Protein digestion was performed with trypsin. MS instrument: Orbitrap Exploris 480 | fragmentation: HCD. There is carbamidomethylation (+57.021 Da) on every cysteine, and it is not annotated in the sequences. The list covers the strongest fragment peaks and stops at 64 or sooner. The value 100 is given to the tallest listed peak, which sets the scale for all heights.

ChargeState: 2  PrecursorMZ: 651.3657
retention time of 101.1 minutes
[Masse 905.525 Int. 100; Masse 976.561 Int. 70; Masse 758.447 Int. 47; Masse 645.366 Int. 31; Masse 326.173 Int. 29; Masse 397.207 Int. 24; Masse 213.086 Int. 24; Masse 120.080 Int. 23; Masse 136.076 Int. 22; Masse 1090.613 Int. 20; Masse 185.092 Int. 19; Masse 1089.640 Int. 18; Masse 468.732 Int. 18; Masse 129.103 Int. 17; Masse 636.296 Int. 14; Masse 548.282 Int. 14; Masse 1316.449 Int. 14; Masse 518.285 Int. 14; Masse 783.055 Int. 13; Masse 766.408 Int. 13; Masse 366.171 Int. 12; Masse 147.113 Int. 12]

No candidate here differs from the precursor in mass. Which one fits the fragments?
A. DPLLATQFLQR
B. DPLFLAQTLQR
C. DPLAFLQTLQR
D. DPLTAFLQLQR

Option C, DPLAFLQTLQR.

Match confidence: very high
Peak assignments: y5 = 645.37, y6 +L = 758.45, y7 +F = 905.53, y8 +A = 976.56, y9 +L = 1089.64, b2 +DP = 213.09, b3 +L = 326.17, b4 +A = 397.21, a2 = 185.09, immonium F = 120.08